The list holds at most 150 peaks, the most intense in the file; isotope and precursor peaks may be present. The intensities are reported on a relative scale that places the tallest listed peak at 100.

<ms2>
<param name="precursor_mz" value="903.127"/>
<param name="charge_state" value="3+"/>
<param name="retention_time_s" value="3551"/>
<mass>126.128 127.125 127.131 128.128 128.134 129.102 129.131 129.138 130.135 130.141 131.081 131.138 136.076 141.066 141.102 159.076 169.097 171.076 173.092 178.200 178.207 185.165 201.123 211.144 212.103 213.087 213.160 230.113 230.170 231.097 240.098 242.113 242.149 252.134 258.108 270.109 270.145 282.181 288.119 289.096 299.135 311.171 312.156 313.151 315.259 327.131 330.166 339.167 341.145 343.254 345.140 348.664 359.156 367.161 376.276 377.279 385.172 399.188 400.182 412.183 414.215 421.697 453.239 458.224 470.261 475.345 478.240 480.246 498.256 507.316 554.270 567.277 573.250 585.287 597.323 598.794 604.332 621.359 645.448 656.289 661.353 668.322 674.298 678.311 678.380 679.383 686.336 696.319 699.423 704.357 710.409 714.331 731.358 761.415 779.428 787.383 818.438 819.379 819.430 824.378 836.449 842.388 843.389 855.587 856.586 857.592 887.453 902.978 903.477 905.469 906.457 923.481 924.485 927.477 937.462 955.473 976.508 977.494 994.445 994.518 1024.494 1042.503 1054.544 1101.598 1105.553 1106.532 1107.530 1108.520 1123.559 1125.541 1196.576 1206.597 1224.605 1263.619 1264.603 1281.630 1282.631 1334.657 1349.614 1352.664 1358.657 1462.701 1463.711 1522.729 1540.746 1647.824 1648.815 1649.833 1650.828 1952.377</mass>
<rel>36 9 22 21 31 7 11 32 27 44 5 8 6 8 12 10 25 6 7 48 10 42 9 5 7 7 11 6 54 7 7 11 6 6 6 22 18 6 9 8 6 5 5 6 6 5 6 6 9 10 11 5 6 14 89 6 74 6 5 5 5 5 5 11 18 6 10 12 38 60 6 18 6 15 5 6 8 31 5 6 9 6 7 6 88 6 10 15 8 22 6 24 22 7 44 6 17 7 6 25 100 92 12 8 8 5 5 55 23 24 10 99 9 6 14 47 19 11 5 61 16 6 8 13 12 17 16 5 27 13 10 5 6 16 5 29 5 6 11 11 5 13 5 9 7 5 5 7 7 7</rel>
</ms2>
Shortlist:
#1 VIPATDLSEQISTAGTEASGTGNMK(+229.16) [confident, 99%]
Chemical formula: C110[13C]4H192N29[15N]O43S; Monoisotopic mass: 2706.3585 Da; Intensity explained: 66%; Bond coverage: 17 of 24; Protein: Glycogen phosphorylase, liver form (Pygl, Q9ET01); Location: 657-681; Taxon: Mus musculus; Observed mass: 2706.359 Da
Labelled peaks: 836.449 is y6 | 923.481 is y7 | 376.276 is y1 | 678.380 is y4 | 385.172 is PATD internal | 994.518 is y8 | 507.316 is y2 | 230.170 is tag ion | 779.428 is y5 | 130.141 is reporter ion | 185.165 is a2 | 498.256 is PATDL internal | 126.128 is reporter ion | 129.138 is reporter ion | 621.359 is y3 | 128.134 is reporter ion | 1281.630 is y11 | 1123.559 is y9 | 130.135 is reporter ion | 169.097 is PA internal | 905.469 is y7-H2O | 127.131 is reporter ion | 270.109 is ATD-H2O internal | 128.128 is reporter ion | 976.508 is y8-H2O | 270.145 is PAT internal | 818.438 is y6-H2O | 1106.532 is y9-NH3 | 1263.619 is y11-H2O | 1107.530 is y9-NH3 isotope | 585.287 is PATDLS internal | 1105.553 is y9-H2O | 141.102 is PA-CO internal | 977.494 is y8-NH3 | 458.224 is LSEQ internal | 1352.664 is y12 | 213.160 is b2 | 345.140 is SEQ internal | 129.131 is reporter ion | 906.457 is y7-NH3 | 159.076 is GT internal | 924.485 is y7 isotope | 1522.729 is y14-H2O | 661.353 is y4-NH3 | 288.119 is ATD internal | 127.125 is reporter ion | 201.123 is LS internal | 1054.544 is b10 | 141.066 is GT-H2O internal | 604.332 is y3-NH3 | 131.138 is reporter ion | 212.103 is TAG-H2O internal | 231.097 is TE internal | 240.098 is EQ-H2O internal | 1540.746 is y14 | 761.415 is y5-H2O | 173.092 is AT internal | 213.087 is TE-H2O internal | 819.430 is y6-NH3 | 1334.657 is y12-H2O | 679.383 is y4 isotope | 258.108 is EQ internal | 282.181 is IPA internal | 252.134 is PAT-H2O internal | 230.113 is TAG internal | 1224.605 is y10 | 710.409 is b7 | 330.166 is TDL internal | 359.156 is AGTE internal | 242.149 is QI internal | 668.322 is y12-NH3++ | 377.279 is y1 isotope | 597.323 is b6 | 1282.631 is y11 isotope | 1264.603 is y11-NH3 | 312.156 is TDL-H2O internal | 211.144 is IP internal | 327.131 is SEQ-H2O internal | 131.081 is GT-CO internal | 1206.597 is y10-H2O | 453.239 is y7-H2O++

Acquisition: Organism of origin: Mus musculus. Recorded for this sample: run type: fraction series; material: liver; genotype: Hlcs floxed; time: 24 h fasted; tmt mix: eGFP-injected control and iCre-injected Hlcs liver knockout; fraction: 17. enzyme=trypsin. MS2 spectra: HCD, acquired on Orbitrap Fusion Lumos.